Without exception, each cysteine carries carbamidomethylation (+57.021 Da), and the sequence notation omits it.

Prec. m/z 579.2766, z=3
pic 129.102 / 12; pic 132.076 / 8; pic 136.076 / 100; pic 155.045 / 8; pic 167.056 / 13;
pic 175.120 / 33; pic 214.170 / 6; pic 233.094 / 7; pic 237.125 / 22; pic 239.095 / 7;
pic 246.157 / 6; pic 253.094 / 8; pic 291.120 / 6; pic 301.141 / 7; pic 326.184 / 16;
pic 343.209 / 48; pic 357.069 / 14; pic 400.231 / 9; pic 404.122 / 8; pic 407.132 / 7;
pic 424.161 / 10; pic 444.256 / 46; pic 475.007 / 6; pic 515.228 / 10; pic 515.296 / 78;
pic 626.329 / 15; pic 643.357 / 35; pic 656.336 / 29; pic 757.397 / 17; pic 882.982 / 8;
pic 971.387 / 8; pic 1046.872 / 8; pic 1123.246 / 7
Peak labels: 136.076: Y immonium, 515.296: y5, 343.209: y3, 444.256: y4, 643.357: y6, 175.120: y1, 757.397: y7, 326.184: y3-NH3, 626.329: y6-NH3, 424.161: b4, 155.045: b2-NH3, 253.094: int(HD), 407.132: b4-NH3, 291.120: b3-H2O, 246.157: y2
ID: GNHDKYTYNQATPAR (99%)
Modifications: none
Formula: C74H110N24O25
Calculated monoisotopic mass: 1734.8074 Da
Matched intensity: 70%
Bonds covered: 8 of 14
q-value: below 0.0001
Taxon: Leishmania tarentolae
Measured neutral mass: 1734.808 Da

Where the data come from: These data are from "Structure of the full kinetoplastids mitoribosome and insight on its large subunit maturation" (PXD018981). Species in the dataset: Leishmania tarentolae and Trypanosoma cruzi cruzi. Enzyme used for proteolysis: trypsin. Tandem mass spectra were obtained on Q Exactive by means of HCD fragmentation.